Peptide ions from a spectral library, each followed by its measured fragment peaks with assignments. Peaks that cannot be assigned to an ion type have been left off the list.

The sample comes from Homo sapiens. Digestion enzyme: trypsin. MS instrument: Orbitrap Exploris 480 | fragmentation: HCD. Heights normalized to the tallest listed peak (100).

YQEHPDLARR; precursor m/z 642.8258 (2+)
1. Ion at 136.076, int. 44 <imm(Y)>
2. Ion at 157.109, int. 9 <y1-H2O>
3. Ion at 175.119, int. 100 <y1>
4. Ion at 239.114, int. 9 <internal-EH-CO>
5. Ion at 249.098, int. 9 <internal-EH-H2O>
6. Ion at 267.109, int. 19 <internal-EH>
7. Ion at 275.102, int. 7 <b2-NH3>
8. Ion at 292.130, int. 29 <b2>
9. Ion at 350.147, int. 6 <internal-HPD>
10. Ion at 364.213, int. 15 <y6^2+>
11. Ion at 421.169, int. 14 <b3>
12. Ion at 423.740, int. 7 <y7-H2O^2+>
13. Ion at 424.231, int. 14 <y7-NH3^2+>
14. Ion at 432.743, int. 61 <y7^2+>
15. Ion at 488.261, int. 6 <y8-H2O^2+>
16. Ion at 497.262, int. 21 <y8^2+>
17. Ion at 498.319, int. 9 <y4-NH3>
18. Ion at 515.342, int. 47 <y4>
19. Ion at 530.236, int. 21 <a4>
20. Ion at 552.785, int. 8 <y9-NH3^2+>
21. Ion at 553.308, int. 20 <internal-PDLAR>
22. Ion at 558.229, int. 32 <b4>
23. Ion at 561.292, int. 11 <y9^2+>
24. Ion at 630.366, int. 5 <y5>
25. Ion at 633.821, int. 18 <precursor-H2O^2+>
26. Ion at 634.314, int. 63 <precursor-NH3^2+>
27. Ion at 709.410, int. 13 <y6-H2O>
28. Ion at 710.395, int. 51 <y6-NH3>
29. Ion at 727.422, int. 52 <y6>
30. Ion at 770.309, int. 33 <b6>
31. Ion at 847.463, int. 11 <y7-NH3>
32. Ion at 864.488, int. 9 <y7>
33. Ion at 976.495, int. 11 <y8-NH3>
34. Ion at 993.522, int. 8 <y8>
35. Ion at 1110.535, int. 25 <b9>
Match probability: 99%